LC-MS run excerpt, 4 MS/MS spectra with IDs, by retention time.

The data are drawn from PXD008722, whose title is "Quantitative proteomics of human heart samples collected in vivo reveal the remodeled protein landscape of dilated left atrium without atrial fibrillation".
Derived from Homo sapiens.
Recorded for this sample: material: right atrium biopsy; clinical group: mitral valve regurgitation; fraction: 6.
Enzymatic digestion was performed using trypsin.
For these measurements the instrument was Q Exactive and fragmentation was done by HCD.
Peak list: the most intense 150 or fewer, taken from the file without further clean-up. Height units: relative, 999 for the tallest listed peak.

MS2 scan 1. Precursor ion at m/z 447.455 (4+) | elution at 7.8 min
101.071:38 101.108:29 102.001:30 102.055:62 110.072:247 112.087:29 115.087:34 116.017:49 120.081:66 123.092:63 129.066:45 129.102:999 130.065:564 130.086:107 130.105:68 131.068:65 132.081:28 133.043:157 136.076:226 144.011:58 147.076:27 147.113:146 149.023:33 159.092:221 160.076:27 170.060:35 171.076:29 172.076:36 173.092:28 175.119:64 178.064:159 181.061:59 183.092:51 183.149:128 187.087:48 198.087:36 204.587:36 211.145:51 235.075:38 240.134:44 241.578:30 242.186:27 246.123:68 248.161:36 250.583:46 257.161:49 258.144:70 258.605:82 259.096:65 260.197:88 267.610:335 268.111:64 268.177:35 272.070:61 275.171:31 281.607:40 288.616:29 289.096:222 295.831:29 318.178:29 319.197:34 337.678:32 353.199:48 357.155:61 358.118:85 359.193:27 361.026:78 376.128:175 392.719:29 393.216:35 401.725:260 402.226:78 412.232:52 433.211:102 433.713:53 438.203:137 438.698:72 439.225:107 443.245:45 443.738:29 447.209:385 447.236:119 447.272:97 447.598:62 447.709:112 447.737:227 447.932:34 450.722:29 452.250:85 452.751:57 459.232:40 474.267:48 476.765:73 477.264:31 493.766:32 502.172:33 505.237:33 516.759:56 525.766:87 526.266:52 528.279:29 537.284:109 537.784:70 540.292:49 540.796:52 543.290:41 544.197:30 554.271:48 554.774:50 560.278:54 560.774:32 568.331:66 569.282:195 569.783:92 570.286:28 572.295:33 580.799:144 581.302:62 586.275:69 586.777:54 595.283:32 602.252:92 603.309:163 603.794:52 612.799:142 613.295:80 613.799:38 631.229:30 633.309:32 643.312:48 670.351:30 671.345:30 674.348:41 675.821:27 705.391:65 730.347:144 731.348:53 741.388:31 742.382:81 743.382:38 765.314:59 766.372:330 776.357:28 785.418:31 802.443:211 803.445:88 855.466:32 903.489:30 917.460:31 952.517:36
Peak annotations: 147.11 [y1+], 275.17 [y2+], 412.23 [y3+], 568.33 [y4+], 705.39 [y5+], 353.20 [y5++], 802.44 [y6+], 401.73 [y6++], 903.49 [y7+], 452.25 [y7++], 525.77 [y8++], 569.28 [y9++], 612.80 [y10++], 289.10 [b2+], 376.13 [b3+], 129.10 [y1-H2O+], 130.09 [y1-NH3+], 257.16 [y2-H2O+], 258.14 [y2-NH3+], 785.42 [y6-NH3+], 393.22 [y6-NH3++], 443.25 [y7-H2O++], 443.74 [y7-NH3++], 493.77 [y8-CH4SO++], 516.76 [y8-H2O++], 537.28 [y9-CH4SO++], 560.28 [y9-H2O++], 580.80 [y10-CH4SO++], 603.79 [y10-H2O++], 272.07 [b2-NH3+], 358.12 [b3-H2O+], 544.20 [b4-H2O+], 631.23 [b5-H2O+], 133.04 [a1+], 528.28 [internal PHRH], 101.07 [imm(Q)], 101.11 [imm(K)], 110.07 [imm(H)], 112.09 [imm(R-NH3)], 159.09 [imm(W)], 130.11 [y1-H2O+ isotope], 402.23 [y6++ isotope], 452.75 [y7++ isotope], 526.27 [y8++ isotope], 537.78 [y9-CH4SO++ isotope], 569.78 [y9++ isotope], 570.29 [y9++ 2nd isotope], 581.30 [y10-CH4SO++ isotope], 613.30 [y10++ isotope], 613.80 [y10++ 2nd isotope], 803.45 [y6+ isotope]
Sequence: C[Carbamidomethyl]QSWSSM[Oxidation]TPHRHQK via the M+1 peak
Probability correct: 0.99
Could also be: none

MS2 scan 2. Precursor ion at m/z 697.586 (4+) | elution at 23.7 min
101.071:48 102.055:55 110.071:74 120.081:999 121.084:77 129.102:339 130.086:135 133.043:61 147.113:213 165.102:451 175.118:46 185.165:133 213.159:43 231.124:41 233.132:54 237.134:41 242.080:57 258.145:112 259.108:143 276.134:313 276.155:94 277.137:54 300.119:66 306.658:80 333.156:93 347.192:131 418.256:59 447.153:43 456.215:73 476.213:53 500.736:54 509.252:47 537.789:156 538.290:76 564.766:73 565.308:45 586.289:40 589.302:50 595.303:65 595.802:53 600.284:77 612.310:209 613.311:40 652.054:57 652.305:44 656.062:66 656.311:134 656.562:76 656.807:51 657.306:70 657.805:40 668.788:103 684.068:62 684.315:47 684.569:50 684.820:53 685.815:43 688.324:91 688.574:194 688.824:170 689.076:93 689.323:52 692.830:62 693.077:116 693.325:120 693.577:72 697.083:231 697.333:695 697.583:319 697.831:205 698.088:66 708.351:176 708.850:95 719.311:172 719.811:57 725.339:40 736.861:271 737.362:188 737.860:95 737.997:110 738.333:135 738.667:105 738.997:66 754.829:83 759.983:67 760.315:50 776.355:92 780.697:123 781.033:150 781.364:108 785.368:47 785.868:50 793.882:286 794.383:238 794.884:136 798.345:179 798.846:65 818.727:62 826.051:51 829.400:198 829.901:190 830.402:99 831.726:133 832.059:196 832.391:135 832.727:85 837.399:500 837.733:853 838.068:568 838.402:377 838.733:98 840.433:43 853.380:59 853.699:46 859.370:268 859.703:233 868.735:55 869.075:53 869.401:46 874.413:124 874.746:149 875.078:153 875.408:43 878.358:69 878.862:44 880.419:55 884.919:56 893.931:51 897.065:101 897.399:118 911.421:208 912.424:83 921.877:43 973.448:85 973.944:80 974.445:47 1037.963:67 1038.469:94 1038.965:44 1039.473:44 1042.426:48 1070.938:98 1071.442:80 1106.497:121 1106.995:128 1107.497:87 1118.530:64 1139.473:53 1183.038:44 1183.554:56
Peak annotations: 147.11 [y1+], 276.16 [y2+], 347.19 [y3+], 537.79 [y9++], 595.30 [y10++], 708.35 [y12++], 736.86 [y13++], 793.88 [y14++], 829.40 [y15++], 973.45 [y17++], 1037.96 [y18++], 1106.50 [y19++], 738.00 [y19+++], 780.70 [y20+++], 276.13 [b2+], 333.16 [b3+], 840.43 [b7+], 500.74 [b8++], 564.77 [b9++], 600.28 [b10++], 837.40 [b22+++], 129.10 [y1-H2O+], 130.09 [y1-NH3+], 258.15 [y2-H2O+], 785.37 [y14-NH3++], 884.92 [y16-NH3++], 259.11 [b2-NH3+], 725.34 [b13-H2O++], 692.83 [precursor-NH3++++], 697.08 [precursor++++], 101.07 [imm(Q)], 102.06 [imm(E)], 110.07 [imm(H)], 120.08 [imm(F)], 133.04 [imm(C(cam))], 121.08 [imm(F) isotope], 277.14 [b2+ isotope], 538.29 [y9++ isotope], 595.80 [y10++ isotope], 693.08 [precursor-NH3++++ isotope], 693.33 [precursor-NH3++++ 2nd isotope], 693.58 [precursor-NH3++++ 3rd isotope], 697.33 [precursor++++ isotope], 697.58 [precursor++++ 2nd isotope], 697.83 [precursor++++ 3rd isotope], 708.85 [y12++ isotope], 737.36 [y13++ isotope], 737.86 [y13++ 2nd isotope], 738.33 [y19+++ isotope], 738.67 [y19+++ 2nd isotope], 739.00 [y19+++ 3rd isotope], 781.03 [y20+++ isotope], 781.36 [y20+++ 2nd isotope], 785.87 [y14-NH3++ isotope], 794.38 [y14++ isotope], 794.88 [y14++ 2nd isotope], 829.90 [y15++ isotope], 830.40 [y15++ 2nd isotope], 837.73 [b22+++ isotope], 838.07 [b22+++ 2nd isotope], 838.40 [b22+++ 3rd isotope], 973.94 [y17++ isotope], 974.45 [y17++ 2nd isotope], 1038.47 [y18++ isotope], 1038.97 [y18++ 2nd isotope], 1039.47 [y18++ 3rd isotope], 1107.00 [y19++ isotope], 1107.50 [y19++ 2nd isotope]
Sequence: FQGIKHEC[Carbamidomethyl]QANGPEDLNRAC[Carbamidomethyl]IAEK via the M+2 peak
Probability correct: 0.99
Could also be: none

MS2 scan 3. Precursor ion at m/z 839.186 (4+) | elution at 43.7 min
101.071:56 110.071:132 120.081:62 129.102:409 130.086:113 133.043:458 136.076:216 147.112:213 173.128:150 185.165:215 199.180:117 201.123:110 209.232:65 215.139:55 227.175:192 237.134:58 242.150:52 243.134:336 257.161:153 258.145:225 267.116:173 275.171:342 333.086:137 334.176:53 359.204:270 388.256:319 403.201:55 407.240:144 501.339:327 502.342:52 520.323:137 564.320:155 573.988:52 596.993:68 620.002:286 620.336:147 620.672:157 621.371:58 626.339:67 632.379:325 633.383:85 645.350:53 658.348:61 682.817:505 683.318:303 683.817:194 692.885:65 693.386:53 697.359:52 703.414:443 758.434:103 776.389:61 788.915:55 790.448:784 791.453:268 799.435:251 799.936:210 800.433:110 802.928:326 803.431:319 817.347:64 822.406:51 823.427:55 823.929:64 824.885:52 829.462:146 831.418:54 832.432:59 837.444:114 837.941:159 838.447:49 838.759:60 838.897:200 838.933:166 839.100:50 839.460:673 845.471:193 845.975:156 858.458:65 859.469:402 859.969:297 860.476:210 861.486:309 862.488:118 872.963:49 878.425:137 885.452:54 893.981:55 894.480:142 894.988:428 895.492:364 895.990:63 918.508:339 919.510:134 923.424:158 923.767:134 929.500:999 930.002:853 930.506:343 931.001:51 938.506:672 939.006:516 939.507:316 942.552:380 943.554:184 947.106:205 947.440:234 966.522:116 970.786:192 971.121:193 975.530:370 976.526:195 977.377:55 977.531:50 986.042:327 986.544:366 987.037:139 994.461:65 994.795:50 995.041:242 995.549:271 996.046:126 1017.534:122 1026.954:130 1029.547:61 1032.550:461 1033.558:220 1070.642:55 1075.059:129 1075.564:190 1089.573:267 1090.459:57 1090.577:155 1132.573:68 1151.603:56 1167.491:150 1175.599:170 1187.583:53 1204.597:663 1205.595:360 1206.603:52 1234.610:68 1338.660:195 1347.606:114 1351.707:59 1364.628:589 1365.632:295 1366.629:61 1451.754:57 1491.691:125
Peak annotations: 147.11 [y1+], 275.17 [y2+], 388.26 [y3+], 501.34 [y4+], 632.38 [y5+], 703.41 [y6+], 790.45 [y7+], 861.49 [y8+], 918.51 [y9+], 975.53 [y10+], 1032.55 [y11+], 1089.57 [y12+], 1204.60 [y13+], 1364.63 [y14+], 682.82 [y14++], 407.24 [b4+], 520.32 [b5+], 621.37 [b6+], 758.43 [b7+], 829.46 [b8+], 942.55 [b9+], 1070.64 [b10+], 692.89 [b13++], 802.93 [b15++], 859.47 [b16++], 894.99 [b17++], 596.99 [b17+++], 938.51 [b18++], 995.04 [b19++], 1075.06 [b20++], 1132.57 [b21++], 831.42 [b25+++], 129.10 [y1-H2O+], 130.09 [y1-NH3+], 257.16 [y2-H2O+], 258.15 [y2-NH3+], 1187.58 [y13-NH3+], 1347.61 [y14-NH3+], 929.50 [b18-H2O++], 986.04 [b19-H2O++], 185.17 [a2+], 838.93 [precursor++++], 173.13 [internal SI-CO], 199.18 [internal LI-CO], 201.12 [internal SI], 215.14 [internal LT], 227.18 [internal LI], 242.15 [internal IQ], 333.09 [internal C[Carbamidomethyl]N[Deamidated]G], 334.18 [internal YGL], 403.20 [internal SAML], 101.07 [imm(Q)], 110.07 [imm(H)], 133.04 [imm(C(cam))], 136.08 [imm(Y)], 502.34 [y4+ isotope], 633.38 [y5+ isotope], 683.32 [y14++ isotope], 683.82 [y14++ 2nd isotope], 693.39 [b13++ isotope], 791.45 [y7+ isotope], 803.43 [b15++ isotope], 859.97 [b16++ isotope], 860.48 [b16++ 2nd isotope], 862.49 [y8+ isotope], 895.49 [b17++ isotope], 895.99 [b17++ 2nd isotope], 919.51 [y9+ isotope], 930.00 [b18-H2O++ isotope], 930.51 [b18-H2O++ 2nd isotope], 931.00 [b18-H2O++ 3rd isotope], 939.01 [b18++ isotope], 939.51 [b18++ 2nd isotope], 943.55 [b9+ isotope], 976.53 [y10+ isotope], 977.53 [y10+ 2nd isotope], 986.54 [b19-H2O++ isotope], 995.55 [b19++ isotope], 996.05 [b19++ 2nd isotope], 1033.56 [y11+ isotope], 1075.56 [b20++ isotope], 1090.58 [y12+ isotope], 1205.60 [y13+ isotope], 1206.60 [y13+ 2nd isotope], 1365.63 [y14+ isotope], 1366.63 [y14+ 2nd isotope]
Sequence: IVGHLTHALKQGEYGLASIC[Carbamidomethyl]N[Deamidated]GGGGASAMLIQK via the M+1 peak
Probability correct: 0.90
Could also be: none

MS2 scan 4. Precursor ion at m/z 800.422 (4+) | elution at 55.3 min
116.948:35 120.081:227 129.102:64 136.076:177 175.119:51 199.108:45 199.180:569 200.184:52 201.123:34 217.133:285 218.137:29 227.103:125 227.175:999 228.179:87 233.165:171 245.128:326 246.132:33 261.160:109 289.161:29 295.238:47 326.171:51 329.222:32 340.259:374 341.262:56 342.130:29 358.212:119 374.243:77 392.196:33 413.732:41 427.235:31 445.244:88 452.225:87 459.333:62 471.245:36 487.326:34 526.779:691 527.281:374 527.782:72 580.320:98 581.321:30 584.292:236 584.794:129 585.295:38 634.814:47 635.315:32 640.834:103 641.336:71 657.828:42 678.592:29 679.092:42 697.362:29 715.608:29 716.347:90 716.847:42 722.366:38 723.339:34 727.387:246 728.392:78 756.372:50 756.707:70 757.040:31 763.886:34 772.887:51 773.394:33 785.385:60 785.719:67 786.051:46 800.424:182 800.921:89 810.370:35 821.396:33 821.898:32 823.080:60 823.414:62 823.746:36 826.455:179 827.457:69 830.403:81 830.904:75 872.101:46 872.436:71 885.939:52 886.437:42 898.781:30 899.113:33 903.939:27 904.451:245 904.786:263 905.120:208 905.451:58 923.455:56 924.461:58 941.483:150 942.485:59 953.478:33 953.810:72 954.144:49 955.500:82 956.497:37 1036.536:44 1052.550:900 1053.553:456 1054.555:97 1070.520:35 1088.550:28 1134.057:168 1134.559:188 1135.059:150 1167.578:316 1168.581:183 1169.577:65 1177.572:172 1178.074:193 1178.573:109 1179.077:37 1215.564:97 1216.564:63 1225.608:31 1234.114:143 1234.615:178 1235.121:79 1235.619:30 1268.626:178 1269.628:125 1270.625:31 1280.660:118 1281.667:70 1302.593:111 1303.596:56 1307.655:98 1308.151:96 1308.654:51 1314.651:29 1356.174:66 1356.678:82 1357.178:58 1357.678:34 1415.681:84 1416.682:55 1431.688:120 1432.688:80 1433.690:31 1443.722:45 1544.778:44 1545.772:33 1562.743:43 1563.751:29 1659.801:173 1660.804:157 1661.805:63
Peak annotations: 175.12 [y1+], 289.16 [y2+], 452.23 [y3+], 580.32 [y4+], 727.39 [y5+], 826.46 [y6+], 413.73 [y6++], 955.50 [y7+], 1052.55 [y8+], 526.78 [y8++], 1167.58 [y9+], 584.29 [y9++], 1268.63 [y10+], 634.81 [y10++], 1431.69 [y11+], 716.35 [y11++], 1544.78 [y12+], 772.89 [y12++], 885.94 [y14++], 1134.06 [y18++], 756.37 [y18+++], 1177.57 [y19++], 785.39 [y19+++], 1234.11 [y20++], 823.08 [y20+++], 1307.66 [y21++], 872.10 [y21+++], 1356.17 [y22++], 904.45 [y22+++], 953.48 [y23+++], 227.18 [b2+], 340.26 [b3+], 487.33 [b4+], 763.89 [y12-H2O++], 1225.61 [y20-NH3++], 199.18 [a2+], 459.33 [a4+], 199.11 [internal PE-CO], 201.12 [internal LS], 217.13 [internal FP-CO], 227.10 [internal PE], 233.17 [internal LF-CO], 245.13 [internal FP], 261.16 [internal LF], 326.17 [internal PEV], 342.13 [internal DPE], 358.21 [internal LFP], 374.24 [internal LLF], 392.20 [internal FPF], 445.24 [internal PFLS], 723.34 [internal PQRDPE], 120.08 [imm(F)], 136.08 [imm(Y)], 200.18 [a2+ isotope], 218.14 [internal FP-CO isotope], 228.18 [b2+ isotope], 246.13 [internal FP isotope], 341.26 [b3+ isotope], 527.28 [y8++ isotope], 527.78 [y8++ 2nd isotope], 581.32 [y4+ isotope], 584.79 [y9++ isotope], 585.30 [y9++ 2nd isotope], 635.32 [y10++ isotope], 716.85 [y11++ isotope], 728.39 [y5+ isotope], 756.71 [y18+++ isotope], 757.04 [y18+++ 2nd isotope], 773.39 [y12++ isotope], 785.72 [y19+++ isotope], 786.05 [y19+++ 2nd isotope], 823.41 [y20+++ isotope], 823.75 [y20+++ 2nd isotope], 827.46 [y6+ isotope], 872.44 [y21+++ isotope], 886.44 [y14++ isotope], 904.79 [y22+++ isotope], 905.12 [y22+++ 2nd isotope], 905.45 [y22+++ 3rd isotope], 953.81 [y23+++ isotope], 954.14 [y23+++ 2nd isotope], 956.50 [y7+ isotope], 1053.55 [y8+ isotope], 1054.56 [y8+ 2nd isotope], 1134.56 [y18++ isotope], 1135.06 [y18++ 2nd isotope], 1168.58 [y9+ isotope], 1169.58 [y9+ 2nd isotope], 1178.07 [y19++ isotope], 1178.57 [y19++ 2nd isotope], 1179.08 [y19++ 3rd isotope], 1234.62 [y20++ isotope], 1235.12 [y20++ 2nd isotope], 1235.62 [y20++ 3rd isotope], 1269.63 [y10+ isotope], 1270.63 [y10+ 2nd isotope], 1308.15 [y21++ isotope], 1308.65 [y21++ 2nd isotope], 1356.68 [y22++ isotope], 1357.18 [y22++ 2nd isotope], 1357.68 [y22++ 3rd isotope], 1432.69 [y11+ isotope], 1433.69 [y11+ 2nd isotope], 1545.77 [y12+ isotope]
Sequence: LLLFPFLSPQRDPEIYTDPEVFKYNR via the M+1 peak
Probability correct: 0.99
Could also be: none